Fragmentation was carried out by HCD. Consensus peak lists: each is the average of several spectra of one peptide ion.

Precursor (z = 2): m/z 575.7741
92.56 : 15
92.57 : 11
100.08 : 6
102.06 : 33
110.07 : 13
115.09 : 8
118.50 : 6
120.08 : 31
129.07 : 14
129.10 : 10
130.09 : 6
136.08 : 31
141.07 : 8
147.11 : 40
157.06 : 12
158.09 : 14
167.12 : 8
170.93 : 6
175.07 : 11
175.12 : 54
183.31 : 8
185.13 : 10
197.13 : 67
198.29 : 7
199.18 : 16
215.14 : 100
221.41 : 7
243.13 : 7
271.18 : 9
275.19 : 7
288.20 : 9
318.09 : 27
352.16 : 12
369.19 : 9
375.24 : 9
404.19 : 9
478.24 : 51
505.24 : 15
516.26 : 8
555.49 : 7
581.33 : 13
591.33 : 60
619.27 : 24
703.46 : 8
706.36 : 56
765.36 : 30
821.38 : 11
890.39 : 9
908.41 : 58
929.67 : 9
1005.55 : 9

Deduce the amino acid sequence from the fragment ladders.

With m/z 575.7741 and charge 2+, the precursor has a neutral mass of 1149.534 Da.

Series: y; read from: C-terminus; start: water plus a proton (19.018):
y1 175.12: +156.10 = R
y2 288.20: +113.08 = L/I
y3 375.24: +87.04 = S
y4 478.24: +103.00 = C
y5 591.33: +113.09 = L/I
y6 706.36: +115.03 = D
y7 821.38: +115.02 = D
y8 908.41: +87.03 = S
Interval from the last y ion to the full peptide (MH+): 242.13 = a gap that may be E + L/I, or K + N (this step gives no order)

These singly charged ions give only part of the sequence: [242.13]SDDLCSLR. I and L are not distinguished.

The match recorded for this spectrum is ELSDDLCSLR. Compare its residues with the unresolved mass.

EL weighs 242.127, for the gap of 242.13.
Peptide mass: 1149.534 Da (calculated).

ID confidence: 0.99
Assigned peaks: [(215.14, "a(2)"), (591.33, "y(5)"), (908.41, "y(8)"), (706.36, "y(6)"), (175.12, "y(1)"), (478.24, "y(4)"), (102.06, "a(1)"), (318.09, "internal SDD"), (158.09, "y(1)-17"), (821.38, "y(7)"), (288.20, "y(2)"), (271.18, "y(2)-17"), (375.24, "y(3)"), (243.13, "b(2)")]